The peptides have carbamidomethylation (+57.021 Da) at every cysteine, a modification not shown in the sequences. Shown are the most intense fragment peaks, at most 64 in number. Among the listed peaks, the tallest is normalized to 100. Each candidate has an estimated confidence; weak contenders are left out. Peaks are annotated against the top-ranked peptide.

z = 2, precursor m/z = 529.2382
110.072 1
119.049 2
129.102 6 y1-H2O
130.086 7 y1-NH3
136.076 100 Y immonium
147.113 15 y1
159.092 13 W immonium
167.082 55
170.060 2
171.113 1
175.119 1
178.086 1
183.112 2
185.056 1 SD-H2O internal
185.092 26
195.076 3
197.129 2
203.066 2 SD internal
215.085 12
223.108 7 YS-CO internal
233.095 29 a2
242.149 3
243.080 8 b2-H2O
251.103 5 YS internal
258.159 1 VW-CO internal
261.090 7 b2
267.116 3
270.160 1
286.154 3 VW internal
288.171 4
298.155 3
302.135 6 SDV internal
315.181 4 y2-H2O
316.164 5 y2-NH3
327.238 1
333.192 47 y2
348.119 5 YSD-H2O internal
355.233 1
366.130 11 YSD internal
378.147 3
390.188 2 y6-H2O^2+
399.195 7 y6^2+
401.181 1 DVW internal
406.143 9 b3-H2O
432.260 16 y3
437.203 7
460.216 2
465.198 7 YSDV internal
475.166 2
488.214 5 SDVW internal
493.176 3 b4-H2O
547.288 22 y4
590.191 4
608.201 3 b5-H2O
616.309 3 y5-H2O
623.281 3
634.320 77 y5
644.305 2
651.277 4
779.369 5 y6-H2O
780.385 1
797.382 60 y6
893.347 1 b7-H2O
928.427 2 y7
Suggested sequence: EMYSDVWK
Reliability: confident
Also possible: none in contention
Modifications: none
Calculated mass: 1056.4586 Da
Precursor error: +3.0 ppm
Bonds covered: 7 of 7
From protein: RUN and FYVE domain-containing protein 1 (RUFY1, Q96T51)
Position in protein: 398-405
Residues the ladder does not order: none

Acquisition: organism=Homo sapiens. Acquired with HCD fragmentation.